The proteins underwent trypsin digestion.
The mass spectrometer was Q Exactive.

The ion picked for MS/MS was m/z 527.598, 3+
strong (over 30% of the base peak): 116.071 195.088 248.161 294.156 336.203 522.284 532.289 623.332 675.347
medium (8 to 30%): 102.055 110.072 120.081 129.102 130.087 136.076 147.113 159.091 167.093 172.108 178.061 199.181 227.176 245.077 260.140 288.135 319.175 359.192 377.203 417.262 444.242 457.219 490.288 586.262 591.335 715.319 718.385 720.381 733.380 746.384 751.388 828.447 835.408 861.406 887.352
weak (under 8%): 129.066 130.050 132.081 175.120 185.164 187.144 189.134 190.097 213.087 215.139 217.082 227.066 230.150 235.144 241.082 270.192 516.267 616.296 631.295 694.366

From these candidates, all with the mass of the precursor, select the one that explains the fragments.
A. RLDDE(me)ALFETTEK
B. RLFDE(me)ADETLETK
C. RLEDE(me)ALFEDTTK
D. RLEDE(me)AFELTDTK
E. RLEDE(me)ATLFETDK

B, RLFDE(me)ADETLETK. b and y ions matched in the spectrum: 3 for A, 13 for B, 3 for C, 3 for D and 2 for E.

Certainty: strong
Fragment assignments: 532.289 (b4), 675.347 (b5), 116.071 (y2-NH3++), 248.161 (y2), 102.055 (imm E), 835.408 (y7), 591.335 (y5), 120.081 (imm F), 129.102 (y1-H2O), 359.192 (y3-H2O), 147.113 (y1), 861.406 (b7), 490.288 (y4), 130.087 (y1-NH3), 718.385 (a6), 417.262 (b3), 746.384 (b6), 377.203 (y3), 720.381 (y6), 270.192 (b2), 230.150 (y2-H2O)